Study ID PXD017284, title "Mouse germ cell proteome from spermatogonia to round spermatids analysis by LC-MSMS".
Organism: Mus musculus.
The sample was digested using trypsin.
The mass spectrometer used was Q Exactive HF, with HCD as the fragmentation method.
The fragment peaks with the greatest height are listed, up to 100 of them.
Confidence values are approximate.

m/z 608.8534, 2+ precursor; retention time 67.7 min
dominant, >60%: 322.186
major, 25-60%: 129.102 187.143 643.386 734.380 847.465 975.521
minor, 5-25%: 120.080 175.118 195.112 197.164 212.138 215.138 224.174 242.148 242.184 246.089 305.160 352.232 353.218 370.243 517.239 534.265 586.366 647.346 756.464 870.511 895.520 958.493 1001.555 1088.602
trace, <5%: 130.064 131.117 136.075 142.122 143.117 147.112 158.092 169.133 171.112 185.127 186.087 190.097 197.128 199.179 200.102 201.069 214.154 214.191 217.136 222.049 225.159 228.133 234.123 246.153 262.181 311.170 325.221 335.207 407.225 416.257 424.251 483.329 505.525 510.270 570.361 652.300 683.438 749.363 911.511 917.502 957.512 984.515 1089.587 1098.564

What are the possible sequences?
KLQLSLPDFR - confident, 99%

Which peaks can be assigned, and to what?
120.080 is imm. F, 158.092 is y(1)-NH3, 175.118 is y(1), 214.154 is internal LQ-CO, 214.191 is a(2), 224.174 is b(2)-H2O, 225.159 is b(2)-NH3, 242.148 is internal LQ, 242.184 is b(2), 305.160 is y(2)-NH3, 322.186 is y(2), 352.232 is b(3)-H2O, 353.218 is b(3)-NH3, 370.243 is b(3), 483.329 is b(4), 517.239 is y(4)-NH3, 534.265 is y(4), 570.361 is b(5), 647.346 is y(5), 683.438 is b(6), 734.380 is y(6), 847.465 is y(7), 895.520 is b(8), 957.512 is y(8)-H2O, 958.493 is y(8)-NH3, 975.521 is y(8), 1088.602 is y(9)

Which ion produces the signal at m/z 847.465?
You are looking at y(7) at m/z 847.465, which corresponds to the last 7 residues (LSLPDFR), charge 1+.

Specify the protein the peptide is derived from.
Pescadillo homolog (Pes1, Q9EQ61), residues 26 to 35.

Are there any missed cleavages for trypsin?
1 left uncut: after K1.